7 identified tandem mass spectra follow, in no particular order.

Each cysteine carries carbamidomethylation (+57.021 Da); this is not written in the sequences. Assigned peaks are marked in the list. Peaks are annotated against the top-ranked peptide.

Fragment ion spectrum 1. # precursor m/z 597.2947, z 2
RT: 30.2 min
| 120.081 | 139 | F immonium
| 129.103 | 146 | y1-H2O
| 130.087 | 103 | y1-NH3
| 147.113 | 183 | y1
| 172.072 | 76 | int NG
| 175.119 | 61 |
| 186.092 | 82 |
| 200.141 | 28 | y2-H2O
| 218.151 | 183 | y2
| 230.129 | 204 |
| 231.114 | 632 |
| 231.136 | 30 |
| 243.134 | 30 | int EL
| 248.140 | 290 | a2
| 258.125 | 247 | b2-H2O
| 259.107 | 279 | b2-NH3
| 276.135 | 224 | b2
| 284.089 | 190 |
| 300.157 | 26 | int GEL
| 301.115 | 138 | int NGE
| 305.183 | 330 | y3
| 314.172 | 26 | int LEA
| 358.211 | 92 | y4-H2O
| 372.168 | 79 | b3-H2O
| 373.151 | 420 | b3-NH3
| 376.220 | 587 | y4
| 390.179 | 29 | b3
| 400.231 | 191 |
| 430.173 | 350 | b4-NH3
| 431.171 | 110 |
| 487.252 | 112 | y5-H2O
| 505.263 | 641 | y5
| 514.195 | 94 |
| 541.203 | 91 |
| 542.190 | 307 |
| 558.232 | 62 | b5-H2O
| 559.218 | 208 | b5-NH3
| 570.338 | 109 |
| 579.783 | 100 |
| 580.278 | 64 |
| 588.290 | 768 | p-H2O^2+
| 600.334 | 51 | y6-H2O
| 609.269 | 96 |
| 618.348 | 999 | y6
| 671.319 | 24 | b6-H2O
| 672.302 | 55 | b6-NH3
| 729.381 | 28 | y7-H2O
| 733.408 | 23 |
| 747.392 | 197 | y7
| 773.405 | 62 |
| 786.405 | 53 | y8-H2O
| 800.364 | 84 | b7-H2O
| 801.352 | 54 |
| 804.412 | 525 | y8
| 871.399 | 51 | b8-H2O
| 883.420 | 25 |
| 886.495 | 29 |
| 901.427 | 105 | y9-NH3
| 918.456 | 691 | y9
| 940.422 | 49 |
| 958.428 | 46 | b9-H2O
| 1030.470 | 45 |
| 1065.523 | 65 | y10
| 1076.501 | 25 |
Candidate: QFNGELEASAK, 0.99
Intensity explained: 77%; Residues whose order the peaks leave open: none

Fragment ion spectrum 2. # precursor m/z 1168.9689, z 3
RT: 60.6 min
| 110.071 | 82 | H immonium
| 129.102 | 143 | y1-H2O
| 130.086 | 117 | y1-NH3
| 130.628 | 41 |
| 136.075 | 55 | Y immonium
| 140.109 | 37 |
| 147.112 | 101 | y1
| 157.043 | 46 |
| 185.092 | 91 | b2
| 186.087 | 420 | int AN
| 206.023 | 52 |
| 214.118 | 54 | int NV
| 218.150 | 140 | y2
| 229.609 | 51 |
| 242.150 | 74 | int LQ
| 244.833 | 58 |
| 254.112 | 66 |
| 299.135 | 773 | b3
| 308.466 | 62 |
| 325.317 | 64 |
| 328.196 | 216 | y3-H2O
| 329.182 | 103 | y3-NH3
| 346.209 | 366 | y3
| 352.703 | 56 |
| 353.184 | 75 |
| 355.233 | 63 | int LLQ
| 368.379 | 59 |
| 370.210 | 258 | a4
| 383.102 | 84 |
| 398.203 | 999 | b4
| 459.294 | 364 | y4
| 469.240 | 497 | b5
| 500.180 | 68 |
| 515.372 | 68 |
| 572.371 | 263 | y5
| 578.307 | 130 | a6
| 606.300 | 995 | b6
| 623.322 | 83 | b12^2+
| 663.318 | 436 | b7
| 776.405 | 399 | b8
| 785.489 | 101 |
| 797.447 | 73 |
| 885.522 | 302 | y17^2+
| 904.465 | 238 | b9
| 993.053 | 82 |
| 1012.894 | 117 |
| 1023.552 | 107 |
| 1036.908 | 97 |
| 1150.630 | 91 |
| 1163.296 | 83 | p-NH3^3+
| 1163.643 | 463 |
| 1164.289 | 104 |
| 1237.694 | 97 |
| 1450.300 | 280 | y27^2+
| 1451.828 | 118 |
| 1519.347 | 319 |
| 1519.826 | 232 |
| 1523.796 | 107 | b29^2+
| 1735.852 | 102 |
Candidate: [Acetyl]-AANVAHGLQQNVLYVDSNGGLTASRLLQLLQAK, 0.90
Intensity explained: 73%; Residues whose order the peaks leave open: A1-A2, Q10-V12, L13-D16, S17-Q28

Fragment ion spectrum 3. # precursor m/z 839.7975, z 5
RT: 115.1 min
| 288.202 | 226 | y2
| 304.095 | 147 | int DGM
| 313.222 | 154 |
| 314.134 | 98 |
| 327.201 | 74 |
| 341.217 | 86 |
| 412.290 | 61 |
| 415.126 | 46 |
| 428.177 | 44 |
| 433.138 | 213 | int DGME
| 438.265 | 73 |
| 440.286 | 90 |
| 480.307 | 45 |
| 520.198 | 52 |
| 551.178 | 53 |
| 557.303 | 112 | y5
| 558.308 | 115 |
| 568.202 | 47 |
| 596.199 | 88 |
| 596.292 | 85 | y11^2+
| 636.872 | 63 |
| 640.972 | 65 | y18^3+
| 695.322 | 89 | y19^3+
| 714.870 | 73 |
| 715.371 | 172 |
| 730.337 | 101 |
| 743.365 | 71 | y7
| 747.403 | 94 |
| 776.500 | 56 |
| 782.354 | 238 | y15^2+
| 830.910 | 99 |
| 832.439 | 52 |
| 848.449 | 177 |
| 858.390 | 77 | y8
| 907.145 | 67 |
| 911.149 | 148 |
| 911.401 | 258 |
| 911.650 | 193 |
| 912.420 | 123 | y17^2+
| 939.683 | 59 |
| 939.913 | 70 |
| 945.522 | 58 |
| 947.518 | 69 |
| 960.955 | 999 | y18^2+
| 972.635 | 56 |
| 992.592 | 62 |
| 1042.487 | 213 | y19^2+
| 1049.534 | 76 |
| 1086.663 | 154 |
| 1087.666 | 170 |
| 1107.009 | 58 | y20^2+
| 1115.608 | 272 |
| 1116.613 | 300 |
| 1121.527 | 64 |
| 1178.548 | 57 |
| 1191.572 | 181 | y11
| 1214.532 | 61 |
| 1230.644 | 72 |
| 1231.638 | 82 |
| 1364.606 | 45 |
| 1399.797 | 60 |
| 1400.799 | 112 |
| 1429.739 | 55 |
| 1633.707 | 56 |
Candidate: [Acetyl]-EERTLEVEIEPGVRDGMEYPFIGEGEPHVDGEPGDLR, 0.90
Intensity explained: 38%; Residues whose order the peaks leave open: E1-M17, F21-I22, G23-E26, P27-V29, G31-E32, P33-D35, L36-R37

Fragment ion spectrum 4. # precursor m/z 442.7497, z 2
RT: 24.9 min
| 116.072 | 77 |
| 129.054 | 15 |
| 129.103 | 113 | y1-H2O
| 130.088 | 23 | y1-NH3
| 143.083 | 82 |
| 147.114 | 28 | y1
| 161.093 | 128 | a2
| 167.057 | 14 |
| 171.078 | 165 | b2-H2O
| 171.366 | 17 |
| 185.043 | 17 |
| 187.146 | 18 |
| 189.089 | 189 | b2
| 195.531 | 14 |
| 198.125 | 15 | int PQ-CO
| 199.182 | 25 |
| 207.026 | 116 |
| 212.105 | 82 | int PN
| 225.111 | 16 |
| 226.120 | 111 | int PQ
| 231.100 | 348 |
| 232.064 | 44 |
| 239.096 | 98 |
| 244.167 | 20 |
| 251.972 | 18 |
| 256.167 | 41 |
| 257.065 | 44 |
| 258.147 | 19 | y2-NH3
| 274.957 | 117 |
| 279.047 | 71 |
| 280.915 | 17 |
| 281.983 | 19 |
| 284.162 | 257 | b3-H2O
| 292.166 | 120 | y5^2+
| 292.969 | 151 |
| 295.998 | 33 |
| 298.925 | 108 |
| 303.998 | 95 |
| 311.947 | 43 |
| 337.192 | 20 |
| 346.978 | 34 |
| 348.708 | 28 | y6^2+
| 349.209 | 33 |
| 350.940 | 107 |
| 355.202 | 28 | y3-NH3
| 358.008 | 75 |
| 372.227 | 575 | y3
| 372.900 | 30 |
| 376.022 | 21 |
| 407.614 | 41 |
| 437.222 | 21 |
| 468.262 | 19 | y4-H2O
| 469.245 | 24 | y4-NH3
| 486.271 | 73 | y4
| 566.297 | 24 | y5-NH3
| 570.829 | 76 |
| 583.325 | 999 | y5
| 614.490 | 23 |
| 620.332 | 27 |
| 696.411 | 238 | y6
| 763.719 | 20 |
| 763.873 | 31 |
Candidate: STLPNPQK, 0.99
Intensity explained: 59%; Residues whose order the peaks leave open: S1-T2, P6-Q7

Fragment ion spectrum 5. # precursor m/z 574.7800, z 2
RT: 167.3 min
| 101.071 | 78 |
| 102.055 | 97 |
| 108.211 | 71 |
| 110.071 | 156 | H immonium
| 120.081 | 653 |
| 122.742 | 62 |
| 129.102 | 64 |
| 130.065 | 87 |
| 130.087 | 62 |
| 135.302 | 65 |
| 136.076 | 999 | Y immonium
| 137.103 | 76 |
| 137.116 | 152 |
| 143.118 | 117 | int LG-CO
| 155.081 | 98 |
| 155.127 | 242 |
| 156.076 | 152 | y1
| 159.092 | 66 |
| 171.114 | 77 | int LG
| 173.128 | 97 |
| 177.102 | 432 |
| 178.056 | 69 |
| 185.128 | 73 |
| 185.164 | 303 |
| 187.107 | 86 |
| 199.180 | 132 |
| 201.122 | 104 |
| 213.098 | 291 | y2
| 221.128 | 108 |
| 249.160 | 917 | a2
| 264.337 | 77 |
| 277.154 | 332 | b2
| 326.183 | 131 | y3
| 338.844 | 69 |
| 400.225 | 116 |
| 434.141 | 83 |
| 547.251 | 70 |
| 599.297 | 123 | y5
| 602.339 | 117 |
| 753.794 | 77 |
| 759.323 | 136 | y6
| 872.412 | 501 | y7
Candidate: YILCCLLGH, 0.90
Intensity explained: 50%; Residues whose order the peaks leave open: Y1-I2, C5-L6

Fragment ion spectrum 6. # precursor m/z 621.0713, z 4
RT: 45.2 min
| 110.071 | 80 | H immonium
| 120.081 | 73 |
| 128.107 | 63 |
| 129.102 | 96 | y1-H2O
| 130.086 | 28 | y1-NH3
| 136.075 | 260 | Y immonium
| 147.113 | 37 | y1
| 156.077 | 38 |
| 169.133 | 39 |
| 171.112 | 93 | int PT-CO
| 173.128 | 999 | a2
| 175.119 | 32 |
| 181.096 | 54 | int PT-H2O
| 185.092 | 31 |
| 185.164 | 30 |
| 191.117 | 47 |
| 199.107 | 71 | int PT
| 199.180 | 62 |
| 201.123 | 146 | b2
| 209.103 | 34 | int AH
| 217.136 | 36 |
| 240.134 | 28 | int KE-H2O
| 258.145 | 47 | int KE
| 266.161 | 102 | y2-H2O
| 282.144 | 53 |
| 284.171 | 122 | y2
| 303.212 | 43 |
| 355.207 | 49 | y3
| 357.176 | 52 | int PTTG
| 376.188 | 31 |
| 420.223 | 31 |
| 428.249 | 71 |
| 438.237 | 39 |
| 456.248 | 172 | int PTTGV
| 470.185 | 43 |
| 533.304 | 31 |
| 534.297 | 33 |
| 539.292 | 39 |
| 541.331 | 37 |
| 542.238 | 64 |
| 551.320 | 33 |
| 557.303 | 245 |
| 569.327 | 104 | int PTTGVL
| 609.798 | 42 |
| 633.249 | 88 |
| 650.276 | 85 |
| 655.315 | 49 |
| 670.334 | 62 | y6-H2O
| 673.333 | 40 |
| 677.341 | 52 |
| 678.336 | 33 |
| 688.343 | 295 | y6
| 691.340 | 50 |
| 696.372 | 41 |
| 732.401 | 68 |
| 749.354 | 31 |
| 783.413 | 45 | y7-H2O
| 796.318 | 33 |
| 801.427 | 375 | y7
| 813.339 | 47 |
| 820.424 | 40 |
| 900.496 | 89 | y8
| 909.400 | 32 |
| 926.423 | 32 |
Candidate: SLPTTGVLYKEDNYVIMTTAHK, 0.90
Intensity explained: 63%; Residues whose order the peaks leave open: S1-L2, P3-Y14, M17-T19

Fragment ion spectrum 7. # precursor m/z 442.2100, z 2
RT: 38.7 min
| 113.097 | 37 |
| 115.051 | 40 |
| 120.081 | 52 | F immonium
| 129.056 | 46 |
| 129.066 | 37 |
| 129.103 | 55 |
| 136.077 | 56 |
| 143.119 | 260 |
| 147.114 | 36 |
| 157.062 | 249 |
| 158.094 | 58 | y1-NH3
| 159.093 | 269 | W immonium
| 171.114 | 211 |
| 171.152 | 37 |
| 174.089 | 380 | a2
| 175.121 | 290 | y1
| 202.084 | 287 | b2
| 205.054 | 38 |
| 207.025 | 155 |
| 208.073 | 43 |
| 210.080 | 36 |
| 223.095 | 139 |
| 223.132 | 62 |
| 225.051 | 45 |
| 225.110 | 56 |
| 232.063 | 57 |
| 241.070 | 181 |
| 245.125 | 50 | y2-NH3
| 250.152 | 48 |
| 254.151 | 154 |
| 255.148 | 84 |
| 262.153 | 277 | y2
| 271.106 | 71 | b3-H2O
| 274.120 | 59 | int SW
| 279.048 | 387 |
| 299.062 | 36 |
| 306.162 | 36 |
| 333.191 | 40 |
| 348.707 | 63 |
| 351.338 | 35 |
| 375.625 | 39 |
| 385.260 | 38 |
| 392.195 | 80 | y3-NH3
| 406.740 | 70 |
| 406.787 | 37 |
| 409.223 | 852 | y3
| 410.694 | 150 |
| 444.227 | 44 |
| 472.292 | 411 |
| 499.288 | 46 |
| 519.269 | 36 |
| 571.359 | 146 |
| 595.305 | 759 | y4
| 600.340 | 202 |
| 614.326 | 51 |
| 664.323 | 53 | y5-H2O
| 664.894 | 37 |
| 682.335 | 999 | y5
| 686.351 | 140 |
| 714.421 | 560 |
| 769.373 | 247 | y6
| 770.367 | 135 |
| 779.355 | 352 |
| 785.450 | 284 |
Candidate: NSSWFSR, 0.99
Intensity explained: 46%; Residues whose order the peaks leave open: none

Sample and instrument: Organism of origin: Homo sapiens. Fragmentation technique: HCD.